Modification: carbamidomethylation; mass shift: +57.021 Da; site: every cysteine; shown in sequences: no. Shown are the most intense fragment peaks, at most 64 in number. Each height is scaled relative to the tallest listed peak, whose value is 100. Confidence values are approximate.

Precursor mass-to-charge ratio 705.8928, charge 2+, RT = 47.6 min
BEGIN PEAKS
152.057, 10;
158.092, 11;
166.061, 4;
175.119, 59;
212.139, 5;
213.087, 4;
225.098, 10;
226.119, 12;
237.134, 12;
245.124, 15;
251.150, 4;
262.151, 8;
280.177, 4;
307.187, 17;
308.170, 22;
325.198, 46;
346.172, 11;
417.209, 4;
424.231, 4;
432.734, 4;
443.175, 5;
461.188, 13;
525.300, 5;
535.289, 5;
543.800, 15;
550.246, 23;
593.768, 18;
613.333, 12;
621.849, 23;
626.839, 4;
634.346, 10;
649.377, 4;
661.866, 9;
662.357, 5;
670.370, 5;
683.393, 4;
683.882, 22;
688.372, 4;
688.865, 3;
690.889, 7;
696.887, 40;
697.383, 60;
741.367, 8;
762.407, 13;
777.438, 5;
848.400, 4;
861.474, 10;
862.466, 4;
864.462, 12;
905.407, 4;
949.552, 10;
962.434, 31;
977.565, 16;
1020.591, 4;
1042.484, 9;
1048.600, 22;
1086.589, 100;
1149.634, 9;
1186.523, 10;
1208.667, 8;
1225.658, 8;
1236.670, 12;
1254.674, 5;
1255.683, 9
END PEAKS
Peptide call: APRPQVQSLATSR - 99%
Formula: C59H103N21O19; Monoisotopic mass: 1409.7739 Da; Precursor mass error: -2.0 ppm; Intensity explained: 72%; Bonds covered: 11 of 12; Protein's organism: Ruegeria pomeroyi; Measured neutral mass: 1409.771 Da; Order not fixed by the main ion series: P4-Q5
Annotated peaks: 158.092 is y(1)-NH3, 175.119 is y(1), 226.119 is int PQ, 245.124 is y(2)-NH3, 262.151 is y(2), 307.187 is b(3)-H2O, 308.170 is b(3)-NH3, 325.198 is b(3), 346.172 is y(3)-NH3, 417.209 is y(4)-NH3, 424.231 is b(8)-NH3++, 432.734 is b(8)++, 535.289 is y(10)-NH3++, 543.800 is y(10)++, 613.333 is y(11)-NH3++, 621.849 is y(11)++, 634.346 is y(6), 649.377 is b(6), 661.866 is y(12)-NH3++, 670.370 is y(12)++, 696.887 is precursor-H2O++, 697.383 is precursor-NH3++, 762.407 is y(7), 777.438 is b(7), 861.474 is y(8), 864.462 is b(8), 949.552 is a(9), 977.565 is b(9), 1020.591 is a(10), 1048.600 is b(10), 1086.589 is y(10), 1149.634 is b(11), 1208.667 is a(12), 1225.658 is y(11)-NH3, 1236.670 is b(12)

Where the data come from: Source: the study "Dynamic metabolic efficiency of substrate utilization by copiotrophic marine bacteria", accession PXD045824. Species in the dataset: Alteromonas macleodii and Ruegeria pomeroyi DSS-3. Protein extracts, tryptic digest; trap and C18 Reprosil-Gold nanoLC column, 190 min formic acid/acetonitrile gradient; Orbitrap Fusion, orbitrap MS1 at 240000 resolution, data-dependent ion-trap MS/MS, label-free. Digestion: trypsin. The experiment used Orbitrap Fusion as its mass spectrometer.